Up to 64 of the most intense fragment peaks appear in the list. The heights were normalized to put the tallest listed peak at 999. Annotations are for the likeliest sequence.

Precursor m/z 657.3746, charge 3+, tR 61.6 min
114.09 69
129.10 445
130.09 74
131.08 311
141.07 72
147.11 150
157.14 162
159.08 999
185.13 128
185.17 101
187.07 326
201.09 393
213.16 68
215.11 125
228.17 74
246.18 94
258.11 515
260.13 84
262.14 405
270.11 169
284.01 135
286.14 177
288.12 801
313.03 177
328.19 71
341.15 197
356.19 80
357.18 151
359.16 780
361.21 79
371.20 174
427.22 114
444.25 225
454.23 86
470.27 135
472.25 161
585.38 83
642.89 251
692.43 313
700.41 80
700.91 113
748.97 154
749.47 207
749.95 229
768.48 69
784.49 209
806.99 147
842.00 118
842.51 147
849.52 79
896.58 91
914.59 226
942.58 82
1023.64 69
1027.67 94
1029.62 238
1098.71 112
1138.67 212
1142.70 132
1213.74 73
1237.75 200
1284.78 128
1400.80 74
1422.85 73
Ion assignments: {"y_2": 262.14, "y_3": 361.21, "y_8": 942.58, "y_9": 1029.62, "y_10": 1142.70, "y_11": 1213.74, "y_12": 1284.78, "y_12^2+": 642.89, "y_13^2+": 700.41, "y_14^2+": 749.95, "y_16^2+": 842.00, "b_2": 159.08, "b_3": 288.12, "b_4": 359.16, "b_5": 472.25, "b_2-H2O": 141.07, "b_3-H2O": 270.11, "b_4-H2O": 341.15, "b_5-H2O": 454.23, "a_2": 131.08, "a_3": 260.13, "a_5": 444.25, "internal-AI-CO": 157.14, "internal-AI": 185.13, "internal-IV-CO": 185.17, "internal-GE": 187.07, "internal-EA": 201.09, "internal-IV": 213.16, "internal-VD": 215.11, "internal-VK": 228.17, "internal-GEA": 258.11, "internal-VDA": 286.14, "internal-IVD": 328.19, "internal-VDAA": 357.18, "internal-GEAI": 371.20, "y_13^2+ iso1": 700.91, "y_16^2+ iso1": 842.51}
Sequence: TGEAIVDAALSALRQLVKD, 99%
Mods: none
Chemical formula: C85H148N24O29
Protein match: Protein disulfide-isomerase A6 (PDIA6, Q15084)
Location: 119-137
Taxon: Homo sapiens
Residues the ladder does not order: T1-G2, A12-L16, K18-D19

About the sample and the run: Biological source: Homo sapiens. Fragmentation by HCD.